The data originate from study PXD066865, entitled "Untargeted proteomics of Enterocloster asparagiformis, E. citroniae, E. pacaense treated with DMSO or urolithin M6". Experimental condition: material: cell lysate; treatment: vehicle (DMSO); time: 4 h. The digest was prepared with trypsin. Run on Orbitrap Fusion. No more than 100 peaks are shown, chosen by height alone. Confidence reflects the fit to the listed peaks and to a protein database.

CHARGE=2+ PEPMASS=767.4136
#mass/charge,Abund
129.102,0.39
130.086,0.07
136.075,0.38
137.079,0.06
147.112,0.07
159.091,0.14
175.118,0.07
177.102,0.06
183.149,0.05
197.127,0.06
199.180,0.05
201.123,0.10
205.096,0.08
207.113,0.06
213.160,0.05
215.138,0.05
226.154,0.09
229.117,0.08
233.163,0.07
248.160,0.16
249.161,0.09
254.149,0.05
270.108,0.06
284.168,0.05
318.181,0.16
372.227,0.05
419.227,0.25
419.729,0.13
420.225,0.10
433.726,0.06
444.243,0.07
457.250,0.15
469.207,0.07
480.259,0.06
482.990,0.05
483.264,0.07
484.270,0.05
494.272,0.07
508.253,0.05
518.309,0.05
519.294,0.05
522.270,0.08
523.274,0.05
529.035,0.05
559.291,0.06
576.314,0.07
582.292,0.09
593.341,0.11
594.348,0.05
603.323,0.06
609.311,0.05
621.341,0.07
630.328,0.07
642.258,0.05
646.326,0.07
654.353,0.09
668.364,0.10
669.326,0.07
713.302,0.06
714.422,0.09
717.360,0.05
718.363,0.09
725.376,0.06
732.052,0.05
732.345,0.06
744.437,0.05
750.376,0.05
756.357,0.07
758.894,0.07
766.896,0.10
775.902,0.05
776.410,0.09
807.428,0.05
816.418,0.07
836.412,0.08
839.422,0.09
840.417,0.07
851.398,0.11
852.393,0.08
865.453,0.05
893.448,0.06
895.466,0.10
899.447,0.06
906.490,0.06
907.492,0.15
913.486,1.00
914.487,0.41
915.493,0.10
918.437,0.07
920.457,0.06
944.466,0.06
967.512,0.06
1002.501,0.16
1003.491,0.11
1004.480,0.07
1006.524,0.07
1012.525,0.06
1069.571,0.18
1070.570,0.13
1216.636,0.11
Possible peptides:
  GFIFGVPVAYAQHK (prob. 99%)
PTMs: none | Error: -0.9 ppm | Cleavages seen: 11 of 13
Peaks accounted for:
- 147.112: y_1
- 284.168: y_2
- 483.264: y_4
- 646.326: y_5
- 717.360: y_6
- 816.418: y_7
- 913.486: y_8
- 457.250: y_8++
- 1069.571: y_10
- 1216.636: y_11
- 205.096: b_2
- 318.181: b_3
- 522.270: b_5
- 621.341: b_6
- 129.102: y_1-H2O
- 130.086: y_1-NH3
- 603.323: b_6-H2O
- 177.102: a_2
- 494.272: a_5
- 593.341: a_6
- 758.894: parent-NH3++
- 254.149: internal GVP
- 136.075: immonium Y
- 137.079: immonium Y 13C
- 523.274: b_5 13C
- 594.348: a_6 13C
- 914.487: y_8 13C
- 915.493: y_8 13C2
- 1070.570: y_10 13C